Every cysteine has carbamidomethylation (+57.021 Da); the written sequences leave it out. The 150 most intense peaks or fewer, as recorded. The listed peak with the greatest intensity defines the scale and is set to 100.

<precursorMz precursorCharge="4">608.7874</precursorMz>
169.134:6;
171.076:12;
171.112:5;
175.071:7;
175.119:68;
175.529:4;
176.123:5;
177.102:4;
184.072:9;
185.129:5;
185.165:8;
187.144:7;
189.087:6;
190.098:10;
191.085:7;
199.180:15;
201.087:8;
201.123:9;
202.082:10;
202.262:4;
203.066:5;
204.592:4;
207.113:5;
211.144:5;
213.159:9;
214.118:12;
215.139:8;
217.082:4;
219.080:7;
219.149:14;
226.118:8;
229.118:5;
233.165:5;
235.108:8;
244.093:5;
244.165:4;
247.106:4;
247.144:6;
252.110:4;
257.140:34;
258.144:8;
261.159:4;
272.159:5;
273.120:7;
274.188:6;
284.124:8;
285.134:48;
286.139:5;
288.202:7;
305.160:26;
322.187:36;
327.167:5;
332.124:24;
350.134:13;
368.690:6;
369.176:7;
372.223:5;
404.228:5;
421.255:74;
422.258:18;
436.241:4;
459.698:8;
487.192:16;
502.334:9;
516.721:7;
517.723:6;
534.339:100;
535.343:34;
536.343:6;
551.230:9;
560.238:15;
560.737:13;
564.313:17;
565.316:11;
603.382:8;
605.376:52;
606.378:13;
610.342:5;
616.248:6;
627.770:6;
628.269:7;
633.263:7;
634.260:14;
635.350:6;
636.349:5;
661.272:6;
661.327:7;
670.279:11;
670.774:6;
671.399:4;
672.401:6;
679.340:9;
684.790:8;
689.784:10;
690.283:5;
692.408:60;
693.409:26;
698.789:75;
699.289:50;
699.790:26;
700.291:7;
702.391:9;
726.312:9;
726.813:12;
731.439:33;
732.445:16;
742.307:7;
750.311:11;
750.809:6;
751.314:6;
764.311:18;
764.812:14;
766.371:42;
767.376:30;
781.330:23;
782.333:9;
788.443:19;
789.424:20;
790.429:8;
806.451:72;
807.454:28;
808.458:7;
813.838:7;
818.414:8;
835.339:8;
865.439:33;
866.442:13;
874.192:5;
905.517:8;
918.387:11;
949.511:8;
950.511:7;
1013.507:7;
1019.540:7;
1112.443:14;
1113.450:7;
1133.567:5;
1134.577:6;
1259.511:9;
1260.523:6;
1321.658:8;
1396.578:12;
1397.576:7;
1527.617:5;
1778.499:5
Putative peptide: HFSDFFHNSYGGMVNSALVFR
Assignment confidence: firm
Intensity explained: 67%; Bonds covered: 17 of 20; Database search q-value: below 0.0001; Protein: Amine oxidase (aoc2, A0A8C4DNA7); Neutral mass: 2431.120 Da
Marked peaks: 175.071 internal-SD-CO, 175.119 y1, 176.123 y1+i, 184.072 internal-NS-H2O, 185.129 internal-AL, 185.165 internal-LV-CO, 202.082 internal-NS, 203.066 internal-SD, 207.113 internal-FS-CO, 213.159 internal-LV, 214.118 internal-VN, 219.149 internal-VF-CO, 235.108 internal-FS, 247.144 internal-VF, 252.110 internal-HN, 257.140 a2, 258.144 a2+i, 272.159 internal-SAL, 273.120 internal-NSA, 285.134 b2, 286.139 b2+i, 305.160 y2-NH3, 322.187 y2, 332.124 internal-FSD-H2O, 350.134 internal-FSD, 404.228 y3-NH3, 421.255 y3, 422.258 y3+i, 459.698 b7^2, 487.192 b4, 516.721 b8^2, 534.339 y4, 535.343 y4+i, 536.343 y4+2i, 551.230 b9-H2O^2, 560.238 b9^2, 560.737 b9^2+i, 605.376 y5, 606.378 y5+i, 616.248 b5-H2O, 634.260 b5, 661.272 b11-H2O^2, 670.279 b11^2, 689.784 b12-H2O^2, 690.283 b12-H2O^2+i, 692.408 y6, 693.409 y6+i, 698.789 b12^2, 699.289 b12^2+i, 699.790 b12^2+2i, 700.291 b12^2+3i, 764.311 b13^2, 764.812 b13^2+i, 781.330 b6, 782.333 b6+i, 788.443 y7-H2O, 789.424 y7-NH3, 790.429 y7-NH3+i, 806.451 y7, 807.454 y7+i, 808.458 y7+2i, 813.838 b14^2, 905.517 y8, 918.387 b7, 1019.540 y9-NH3, 1133.567 y11-NH3, 1134.577 y11-NH3+i, 1396.578 b12, 1397.576 b12+i, 1527.617 b13

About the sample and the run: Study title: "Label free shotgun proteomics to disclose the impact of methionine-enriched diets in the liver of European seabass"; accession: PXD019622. Sample: Dicentrarchus labrax. Sample conditions: material: liver; time: 85 days of feeding. The peptides result from digestion with trypsin. MS used: Q Exactive.